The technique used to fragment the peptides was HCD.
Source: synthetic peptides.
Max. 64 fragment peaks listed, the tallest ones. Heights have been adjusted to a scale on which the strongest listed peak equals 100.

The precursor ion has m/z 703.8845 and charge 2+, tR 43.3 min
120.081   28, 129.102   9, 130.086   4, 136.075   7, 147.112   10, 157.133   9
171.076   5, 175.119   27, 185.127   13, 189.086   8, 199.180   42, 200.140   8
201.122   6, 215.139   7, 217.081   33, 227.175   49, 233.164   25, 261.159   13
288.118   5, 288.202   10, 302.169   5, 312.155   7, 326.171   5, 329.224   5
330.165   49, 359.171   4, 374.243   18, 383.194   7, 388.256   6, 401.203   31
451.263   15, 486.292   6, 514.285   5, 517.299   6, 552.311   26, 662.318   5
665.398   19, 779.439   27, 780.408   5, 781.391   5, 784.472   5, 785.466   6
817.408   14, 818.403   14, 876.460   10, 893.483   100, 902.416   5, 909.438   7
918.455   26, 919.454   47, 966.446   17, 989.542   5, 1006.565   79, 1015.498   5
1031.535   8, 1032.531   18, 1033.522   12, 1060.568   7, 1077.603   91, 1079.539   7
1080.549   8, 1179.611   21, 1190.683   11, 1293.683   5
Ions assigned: 136.075 imm Y, 157.133 int IA-CO, 175.119 y1, 185.127 int IA, 189.086 a2, 215.139 int LT, 217.081 b2, 288.202 y2, 302.169 a3, 312.155 b3-H2O, 330.165 b3, 383.194 b4-H2O, 401.203 b4, 451.263 y3, 486.292 a5, 514.285 b5, 552.311 y4, 665.398 y5, 779.439 y6, 876.460 y7-NH3, 893.483 y7, 989.542 y8-NH3, 1006.565 y8, 1060.568 y9-NH3, 1077.603 y9, 1190.683 y10
Top hit: TDIALNNLTYIR
Reliability: 99%
Competing matches: none
Monoisotopic mass: 1405.7565 Da | Precursor mass error: -1.5 ppm | Matched intensity: 56% | Cleavages seen: 10 of 11 | Precursor neutral mass: 1405.754 Da | Order taken from the database: T1-D2